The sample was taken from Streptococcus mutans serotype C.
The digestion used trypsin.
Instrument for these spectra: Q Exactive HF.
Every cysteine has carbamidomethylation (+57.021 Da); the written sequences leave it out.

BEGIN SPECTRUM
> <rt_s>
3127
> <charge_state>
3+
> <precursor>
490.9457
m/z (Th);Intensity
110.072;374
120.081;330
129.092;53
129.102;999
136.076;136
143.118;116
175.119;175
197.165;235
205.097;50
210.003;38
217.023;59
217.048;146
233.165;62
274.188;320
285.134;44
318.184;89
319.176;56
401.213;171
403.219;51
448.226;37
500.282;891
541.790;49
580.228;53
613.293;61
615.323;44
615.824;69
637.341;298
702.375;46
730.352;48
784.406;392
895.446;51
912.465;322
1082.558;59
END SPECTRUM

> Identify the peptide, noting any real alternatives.
KIFGIQFHPEVR (confidence 99%)

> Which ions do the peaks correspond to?
y1	175.119
y2	274.188
y4	500.282
y5	637.341
y5++	319.176
y6	784.406
y7	912.465
y9	1082.558
y9++	541.790
y10++	615.323
y7-NH3	895.446
y7-NH3++	448.226
int. FG	205.097
int. FH	285.134
immonium H	110.072
immonium F	120.081

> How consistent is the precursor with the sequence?
+0.6 ppm, based on a calculated m/z of 490.9454.